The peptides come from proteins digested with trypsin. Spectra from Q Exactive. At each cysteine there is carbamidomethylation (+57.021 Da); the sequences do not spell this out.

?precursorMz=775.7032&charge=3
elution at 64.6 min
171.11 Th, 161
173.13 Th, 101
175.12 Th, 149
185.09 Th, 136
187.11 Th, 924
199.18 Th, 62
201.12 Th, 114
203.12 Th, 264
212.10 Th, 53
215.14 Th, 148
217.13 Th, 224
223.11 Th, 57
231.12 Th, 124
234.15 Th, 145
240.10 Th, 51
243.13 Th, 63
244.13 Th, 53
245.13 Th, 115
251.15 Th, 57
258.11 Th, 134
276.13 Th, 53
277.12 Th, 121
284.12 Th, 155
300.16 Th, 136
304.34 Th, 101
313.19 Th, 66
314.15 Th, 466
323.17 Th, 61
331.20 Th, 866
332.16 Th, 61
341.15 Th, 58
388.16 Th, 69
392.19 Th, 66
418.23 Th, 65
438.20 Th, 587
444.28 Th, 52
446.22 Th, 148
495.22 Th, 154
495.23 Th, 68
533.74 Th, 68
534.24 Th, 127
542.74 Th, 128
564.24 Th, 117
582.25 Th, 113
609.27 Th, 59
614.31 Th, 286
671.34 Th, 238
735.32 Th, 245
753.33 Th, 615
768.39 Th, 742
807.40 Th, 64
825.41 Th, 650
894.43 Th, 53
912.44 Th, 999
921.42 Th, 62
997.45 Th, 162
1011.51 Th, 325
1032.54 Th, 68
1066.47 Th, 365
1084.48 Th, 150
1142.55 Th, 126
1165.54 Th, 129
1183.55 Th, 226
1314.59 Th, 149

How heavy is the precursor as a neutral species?
Subtract 1.00728 from the m/z and multiply the result by 3: 2324.088 Da.

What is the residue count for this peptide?
24 residues in total.

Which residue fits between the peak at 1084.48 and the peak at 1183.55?
Peak-to-peak difference 99.07; matches valine (V), residue mass 99.07.

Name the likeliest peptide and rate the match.
SGNHVNGSPFSVMVSGPGPADPSK - very strong

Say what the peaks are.
| m/z | ion |
|---|---|
| 185.09 | int(SP) |
| 187.11 | int(SV) |
| 203.12 | int(VM-CO) |
| 212.10 | int(GPG) |
| 217.13 | int(PF-CO) |
| 231.12 | int(VM) |
| 234.15 | y_2 |
| 244.13 | int(VSG) |
| 245.13 | int(PF) |
| 284.12 | int(PAD) |
| 313.19 | y_3-H2O |
| 314.15 | int(SPF-H2O) |
| 323.17 | int(PGPA) |
| 331.20 | y_3 |
| 332.16 | int(SPF) |
| 341.15 | int(GPAD) |
| 438.20 | int(PGPAD) |
| 446.22 | y_4 |
| 495.23 | b_5 |
| 533.74 | b_11-H2O^2+ |
| 542.74 | b_11^2+ |
| 609.27 | b_6 |
| 614.31 | y_6 |
| 671.34 | y_7 |
| 735.32 | b_8-H2O |
| 753.33 | b_8 |
| 768.39 | y_8 |
| 807.40 | y_9-H2O |
| 825.41 | y_9 |
| 894.43 | y_10-H2O |
| 912.44 | y_10 |
| 997.45 | b_10 |
| 1011.51 | y_11 |
| 1066.47 | b_11-H2O |
| 1084.48 | b_11 |
| 1142.55 | y_12 |
| 1165.54 | b_12-H2O |
| 1183.55 | b_12 |
| 1314.59 | b_13 |